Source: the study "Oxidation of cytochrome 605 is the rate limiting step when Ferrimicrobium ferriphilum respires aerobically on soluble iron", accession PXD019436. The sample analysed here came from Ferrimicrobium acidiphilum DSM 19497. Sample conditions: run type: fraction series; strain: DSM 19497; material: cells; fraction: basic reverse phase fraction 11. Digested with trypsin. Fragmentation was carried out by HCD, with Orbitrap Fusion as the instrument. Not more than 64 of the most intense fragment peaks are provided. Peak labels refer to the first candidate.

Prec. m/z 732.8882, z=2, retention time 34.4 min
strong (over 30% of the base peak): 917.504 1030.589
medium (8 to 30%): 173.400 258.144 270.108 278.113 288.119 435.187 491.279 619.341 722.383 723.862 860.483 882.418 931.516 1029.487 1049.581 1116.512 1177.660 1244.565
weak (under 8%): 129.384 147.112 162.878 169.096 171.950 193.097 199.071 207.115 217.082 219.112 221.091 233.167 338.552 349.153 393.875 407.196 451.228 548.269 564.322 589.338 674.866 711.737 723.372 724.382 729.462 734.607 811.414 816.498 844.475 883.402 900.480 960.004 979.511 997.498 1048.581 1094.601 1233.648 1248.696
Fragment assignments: 147.112 (y_1+ +K), 491.279 (y_5+), 619.341 (y_6+ +Q), 860.483 (y_8+ +QL), 917.504 (y_9+ +G), 1030.589 (y_10+ +L), 1177.660 (y_11+ +F), 589.338 (y_11++), 1248.696 (y_12+ +A), 217.082 (b_2+ +DT), 288.119 (b_3+ +A), 435.187 (b_4+ +F), 548.269 (b_5+ +L), 900.480 (y_9-NH3+), 199.071 (b_2-H2O+), 270.108 (b_3-H2O+), 724.382 (parent-NH3++), 219.112 (internal-AF), 258.144 (internal-SGI)
Interpretation: DTAFLGQLQSSGIK
How sure: very high, 99%
Modified residues: none
Formula: C64H105N17O22
Calculated monoisotopic mass: 1463.7620 Da